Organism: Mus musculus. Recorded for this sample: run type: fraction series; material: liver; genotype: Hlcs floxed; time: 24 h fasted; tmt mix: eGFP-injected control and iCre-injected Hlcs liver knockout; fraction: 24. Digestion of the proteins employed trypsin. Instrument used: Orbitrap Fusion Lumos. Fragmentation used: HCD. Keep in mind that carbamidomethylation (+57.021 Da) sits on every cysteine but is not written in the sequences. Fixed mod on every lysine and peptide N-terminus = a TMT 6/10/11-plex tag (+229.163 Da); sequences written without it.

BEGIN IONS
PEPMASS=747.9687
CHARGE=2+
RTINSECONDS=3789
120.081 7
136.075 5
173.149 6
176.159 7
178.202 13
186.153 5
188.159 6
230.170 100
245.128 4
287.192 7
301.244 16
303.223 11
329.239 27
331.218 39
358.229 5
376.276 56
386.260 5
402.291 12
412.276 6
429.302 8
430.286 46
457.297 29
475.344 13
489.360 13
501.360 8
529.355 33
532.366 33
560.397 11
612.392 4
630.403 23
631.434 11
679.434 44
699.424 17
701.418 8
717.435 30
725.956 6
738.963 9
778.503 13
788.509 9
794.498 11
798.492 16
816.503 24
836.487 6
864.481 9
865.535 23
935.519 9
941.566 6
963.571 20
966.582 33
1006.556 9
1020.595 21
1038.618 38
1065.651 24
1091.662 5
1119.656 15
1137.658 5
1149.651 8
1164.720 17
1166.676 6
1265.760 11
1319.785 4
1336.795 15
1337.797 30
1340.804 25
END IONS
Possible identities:
  TVVTSVFGVK 0.99
Precursor mass error: +0.4 ppm | Share of listed intensity explained: 65% | Bond coverage: 9 of 9 | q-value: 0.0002 | Source protein: Isoleucine--tRNA ligase, cytoplasmic (Iars1, Q8BU30) | Position in protein: 1116-1125 | Species: Mus musculus | Neutral mass: 1493.923 Da
Fragment assignments:
* 230.170 = tag ion
* 376.276 = y1
* 430.286 = b2
* 679.434 = y4
* 331.218 = b1
* 966.582 = y7
* 529.355 = b3
* 532.366 = y3
* 717.435 = b5
* 816.503 = b6
* 1065.651 = y8
* 630.403 = b4
* 865.535 = y6
* 1020.595 = b8
* 963.571 = b7
* 1164.720 = y9
* 699.424 = b5-H2O
* 798.492 = b6-H2O
* 1119.656 = b9
* 778.503 = y5
* 475.344 = y2
* 402.291 = a2
* 303.223 = a1
* 738.963 = precursor-H2O^2
* 788.509 = a6
* 501.360 = a3
* 120.081 = Imm-F
* 412.276 = b2-H2O
* 1091.662 = a9
* 612.392 = b4-H2O